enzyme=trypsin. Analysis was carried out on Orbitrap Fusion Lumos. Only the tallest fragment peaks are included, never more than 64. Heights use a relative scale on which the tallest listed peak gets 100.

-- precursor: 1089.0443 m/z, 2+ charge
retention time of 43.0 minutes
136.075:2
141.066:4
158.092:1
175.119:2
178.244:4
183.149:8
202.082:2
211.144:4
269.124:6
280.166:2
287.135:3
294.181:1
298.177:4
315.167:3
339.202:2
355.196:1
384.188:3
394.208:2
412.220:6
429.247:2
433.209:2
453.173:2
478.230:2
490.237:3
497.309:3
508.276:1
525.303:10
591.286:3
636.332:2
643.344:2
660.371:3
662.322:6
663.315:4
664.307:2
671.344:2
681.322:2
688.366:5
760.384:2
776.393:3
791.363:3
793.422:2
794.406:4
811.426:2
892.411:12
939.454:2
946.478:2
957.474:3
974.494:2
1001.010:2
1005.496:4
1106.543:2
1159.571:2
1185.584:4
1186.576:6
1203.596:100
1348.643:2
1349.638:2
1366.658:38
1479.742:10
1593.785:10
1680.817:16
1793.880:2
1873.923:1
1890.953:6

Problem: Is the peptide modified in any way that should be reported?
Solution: The answer is no.

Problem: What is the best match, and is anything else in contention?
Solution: {"GTQPISNLYPTITEATNSNR": 0.99}

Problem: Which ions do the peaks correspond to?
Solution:
136.075  immonium Y
141.066  b2-18
158.092  y1-17
175.119  y1
183.149  int PI-28
202.082  int SN
211.144  int PI
269.124  b3-18
280.166  int PIS-18
287.135  b3
298.177  int PIS
315.167  int ISN
339.202  int QPI
384.188  b4
412.220  int PISN
478.230  int SNLY
490.237  y4
525.303  int PISNL
591.286  y5
662.322  y6
681.322  b7-17
688.366  int PISNLY
791.363  y7
793.422  b8-18
794.406  b8-17
811.426  b8
892.411  y8
957.474  b9-17
974.494  b9
1001.010  y18-18^2
1005.496  y9
1106.543  y10
1185.584  y11-18
1186.576  y11-17
1203.596  y11
1348.643  y12-18
1349.638  y12-17
1366.658  y12
1479.742  y13
1593.785  y14
1680.817  y15
1873.923  y17-17
1890.953  y17

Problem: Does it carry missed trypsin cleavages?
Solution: Count: 0.

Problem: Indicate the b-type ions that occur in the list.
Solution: b3, b4, b8 and b9.

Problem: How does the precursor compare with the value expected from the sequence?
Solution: Computed m/z 1089.0453, giving -0.9 ppm error.